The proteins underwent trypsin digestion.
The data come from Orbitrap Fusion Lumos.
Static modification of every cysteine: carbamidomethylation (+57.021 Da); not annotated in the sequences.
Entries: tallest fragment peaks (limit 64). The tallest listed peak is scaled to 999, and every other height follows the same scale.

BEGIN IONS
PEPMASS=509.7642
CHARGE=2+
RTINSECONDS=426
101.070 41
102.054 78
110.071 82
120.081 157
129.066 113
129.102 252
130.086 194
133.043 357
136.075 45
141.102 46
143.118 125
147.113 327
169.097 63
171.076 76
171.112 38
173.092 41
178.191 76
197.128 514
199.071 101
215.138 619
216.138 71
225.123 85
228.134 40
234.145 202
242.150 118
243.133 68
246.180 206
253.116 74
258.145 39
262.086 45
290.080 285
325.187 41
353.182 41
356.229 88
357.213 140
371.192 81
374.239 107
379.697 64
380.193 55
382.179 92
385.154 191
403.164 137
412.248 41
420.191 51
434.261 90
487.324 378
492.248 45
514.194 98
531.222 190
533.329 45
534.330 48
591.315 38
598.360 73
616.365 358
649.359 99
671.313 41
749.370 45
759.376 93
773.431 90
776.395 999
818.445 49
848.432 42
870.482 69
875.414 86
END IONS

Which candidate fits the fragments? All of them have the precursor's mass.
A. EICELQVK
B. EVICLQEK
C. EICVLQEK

Select A (EICELQVK).

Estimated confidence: confident, 99%
Fragment matches: {"101.070": "Q immonium", "102.054": "a1", "129.102": "y1-H2O", "130.086": "y1-NH3", "133.043": "C(cam) immonium", "147.113": "y1", "215.138": "a2", "225.123": "b2-H2O", "228.134": "internal-QV", "242.150": "internal-LQ", "243.133": "b2", "246.180": "y2", "262.086": "internal-CE-CO", "290.080": "internal-CE", "353.182": "internal-ELQ-H2O", "356.229": "y3-H2O", "357.213": "y3-NH3", "371.192": "internal-ELQ", "374.239": "y3", "379.697": "y6-H2O(2+)", "385.154": "b3-H2O", "403.164": "b3", "487.324": "y4", "514.194": "b4-H2O", "531.222": "internal-CELQ", "598.360": "y5-H2O", "616.365": "y5", "759.376": "y6-NH3", "776.395": "y6"}